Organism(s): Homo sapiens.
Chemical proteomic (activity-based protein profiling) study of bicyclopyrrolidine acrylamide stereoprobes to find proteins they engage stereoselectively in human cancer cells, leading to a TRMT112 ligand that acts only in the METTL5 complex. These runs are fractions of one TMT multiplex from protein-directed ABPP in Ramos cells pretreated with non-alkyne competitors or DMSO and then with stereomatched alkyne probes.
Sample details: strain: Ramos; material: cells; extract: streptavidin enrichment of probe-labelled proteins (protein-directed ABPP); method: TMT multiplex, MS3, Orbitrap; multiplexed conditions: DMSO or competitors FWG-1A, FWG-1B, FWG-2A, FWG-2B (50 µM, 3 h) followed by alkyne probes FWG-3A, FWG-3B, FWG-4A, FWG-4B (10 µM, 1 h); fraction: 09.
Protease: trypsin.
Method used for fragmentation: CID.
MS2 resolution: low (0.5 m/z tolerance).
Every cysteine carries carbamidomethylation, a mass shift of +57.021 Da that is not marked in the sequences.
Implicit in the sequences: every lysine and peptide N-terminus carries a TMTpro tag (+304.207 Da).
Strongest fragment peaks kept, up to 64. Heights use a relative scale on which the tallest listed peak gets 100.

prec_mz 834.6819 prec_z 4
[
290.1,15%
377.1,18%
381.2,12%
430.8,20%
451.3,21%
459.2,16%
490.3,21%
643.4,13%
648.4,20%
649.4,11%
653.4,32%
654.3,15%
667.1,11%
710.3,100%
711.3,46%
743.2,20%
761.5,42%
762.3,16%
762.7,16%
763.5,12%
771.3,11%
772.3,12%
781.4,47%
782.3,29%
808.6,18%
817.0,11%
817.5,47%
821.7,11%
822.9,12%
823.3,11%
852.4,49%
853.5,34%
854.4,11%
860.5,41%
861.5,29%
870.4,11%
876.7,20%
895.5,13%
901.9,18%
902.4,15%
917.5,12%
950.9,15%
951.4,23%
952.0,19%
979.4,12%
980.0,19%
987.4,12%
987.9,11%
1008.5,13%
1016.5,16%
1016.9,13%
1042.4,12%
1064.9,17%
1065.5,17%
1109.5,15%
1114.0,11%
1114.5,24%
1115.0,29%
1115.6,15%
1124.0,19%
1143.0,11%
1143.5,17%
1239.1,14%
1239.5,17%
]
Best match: GQSALVGSSYM[Oxidation]SALEVGGLVGSIAAGYLSDR
Confidence: good, 90%
Calculated monoisotopic mass: 3334.7040 Da | Precursor mass error: -1.6 ppm | From protein: Glucose-6-phosphate exchanger SLC37A4 (SLC37A4, O43826) | Order not fixed by the main ion series: G1-A4, S8-V16, L19-V20, G21-I23, Y27-L28, D30-R31
Fragment assignments: 290.1 y2, 377.1 y3, 490.3 y4 or b2, 648.4 b4, 649.4 b4 isotope, 653.4 y5, 654.3 y5 isotope, 710.3 y6, 711.3 y6 isotope, 761.5 b5, 762.3 b5 isotope, 781.4 y7, 782.3 y7 isotope, 852.4 y8, 853.5 y8 isotope, 860.5 b6, 861.5 b6 isotope, 917.5 b7, 950.9 b16^2, 980.0 b17^2, 1008.5 b18^2, 1109.5 y11, 1114.0 b20^2 or y22-18^2, 1239.1 y25^2